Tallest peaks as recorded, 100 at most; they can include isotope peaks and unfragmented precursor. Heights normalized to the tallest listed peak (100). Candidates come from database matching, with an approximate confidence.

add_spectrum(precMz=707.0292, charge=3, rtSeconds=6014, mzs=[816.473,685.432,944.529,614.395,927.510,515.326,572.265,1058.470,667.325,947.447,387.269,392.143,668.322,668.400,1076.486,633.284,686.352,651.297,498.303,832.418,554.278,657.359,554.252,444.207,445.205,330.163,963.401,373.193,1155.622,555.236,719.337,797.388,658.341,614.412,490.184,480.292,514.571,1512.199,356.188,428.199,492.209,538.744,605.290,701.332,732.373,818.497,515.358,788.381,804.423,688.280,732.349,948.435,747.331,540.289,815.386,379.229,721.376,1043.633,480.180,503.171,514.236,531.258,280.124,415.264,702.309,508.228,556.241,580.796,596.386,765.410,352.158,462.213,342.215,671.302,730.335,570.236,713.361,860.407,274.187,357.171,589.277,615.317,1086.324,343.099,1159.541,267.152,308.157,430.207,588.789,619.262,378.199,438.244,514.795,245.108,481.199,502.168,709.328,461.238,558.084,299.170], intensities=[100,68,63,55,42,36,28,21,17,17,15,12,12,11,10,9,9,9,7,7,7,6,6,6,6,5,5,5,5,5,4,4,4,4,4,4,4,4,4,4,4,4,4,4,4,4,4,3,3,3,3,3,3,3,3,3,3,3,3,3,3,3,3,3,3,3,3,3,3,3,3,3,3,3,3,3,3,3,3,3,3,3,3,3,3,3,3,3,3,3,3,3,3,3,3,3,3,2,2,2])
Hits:
* TDINQLFDEVQMAVQLVR	85%
* TDINQFLDEVQMAVQLVR	15%
Mods: none; Formula: C92H151N25O30S; Calculated mass: 2118.0779 Da; Precursor error: -5.7 ppm; Intensity explained: 66%; Residues the ladder does not order: T1-I3, L6-F7, V17-R18
Fragment matches (top candidate):
y2	274.187
int(AVQ)	299.170
b3	330.163
y3	387.269
int(FDE)	392.143
int(VQMA)	430.207
b4	444.207
y4-NH3	498.303
y4	515.326
b5-H2O	554.252
b5-NH3	555.236
b5-NH3 M+1	556.241
b5	572.265
y5	614.395
y6-NH3	668.400
y6	685.432
y13-H2O++	765.410
a7	804.423
b7-NH3	815.386
y7	816.473
b7	832.418
y8-NH3	927.510
y8	944.529
b8	947.447
b9-H2O	1058.470
b9	1076.486
y10-NH3	1155.622

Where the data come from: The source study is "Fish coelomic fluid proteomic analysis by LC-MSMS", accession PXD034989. Enzyme used for proteolysis: trypsin. Mass spectrometer used: timsTOF Pro.